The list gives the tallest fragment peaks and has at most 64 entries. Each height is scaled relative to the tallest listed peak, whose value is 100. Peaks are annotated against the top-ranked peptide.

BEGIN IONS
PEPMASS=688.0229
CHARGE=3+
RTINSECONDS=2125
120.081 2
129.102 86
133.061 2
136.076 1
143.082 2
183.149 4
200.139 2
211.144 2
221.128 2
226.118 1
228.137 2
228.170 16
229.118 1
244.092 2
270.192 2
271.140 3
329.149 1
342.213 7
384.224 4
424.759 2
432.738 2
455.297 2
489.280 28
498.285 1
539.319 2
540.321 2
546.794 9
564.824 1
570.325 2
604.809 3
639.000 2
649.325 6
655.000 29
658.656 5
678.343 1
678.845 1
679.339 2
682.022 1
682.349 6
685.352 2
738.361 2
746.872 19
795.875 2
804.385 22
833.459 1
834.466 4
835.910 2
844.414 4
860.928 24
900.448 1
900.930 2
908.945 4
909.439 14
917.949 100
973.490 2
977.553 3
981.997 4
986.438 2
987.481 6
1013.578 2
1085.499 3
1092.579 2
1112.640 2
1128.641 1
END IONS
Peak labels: 424.759 = y6^2, 977.553 = y7 +E, 489.280 = y7^2, 1092.579 = y8 +D, 546.794 = y8^2, 746.872 = y12^2, 804.385 = y13^2 +D, 860.928 = y14^2 +L, 917.949 = y15^2 +N, 981.997 = y16^2 +K, 655.000 = y16^3, 228.170 = b2 +VK, 342.213 = b3 +N, 455.297 = b4 +L, 570.325 = b5 +D, 685.352 = b6 +D, 738.361 = y12-17^2, 795.875 = y13-17^2, 908.945 = y15-18^2, 909.439 = y15-17^2, 973.490 = y16-17^2, 211.144 = b2-17, 682.022 = precursor-18^3, 682.349 = precursor-17^3, 229.118 = internal LD, 270.192 = internal RL, 120.081 = imm(F)
Putative peptide: VKNLDDGIDDERLRKEF
Chance of being right: 99%
Other candidates: none
Modifications: none; Calculated mass: 2061.0491 Da; Precursor error: -1.1 ppm; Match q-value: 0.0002; Source protein: Polyadenylate-binding protein 1 (PABPC1, P11940); Taxon: Homo sapiens; Neutral mass: 2061.047 Da; Order taken from the database: G7-D9, R12-F17

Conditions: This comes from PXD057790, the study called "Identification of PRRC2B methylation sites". The sample was obtained from Homo sapiens. Anti-HA immunoprecipitation from HEK 293T cells; S-trap digestion with chymotrypsin, reduction and alkylation, Oasis HLB cleanup; nanoAcquity nanoLC on Q Exactive Plus, DDA Top10; Proteome Discoverer search for arginine methylation. The sample: strain: HEK 293T; extract: chymotrypsin digest. The peptides result from digestion with chymotrypsin. Fragmentation method: HCD.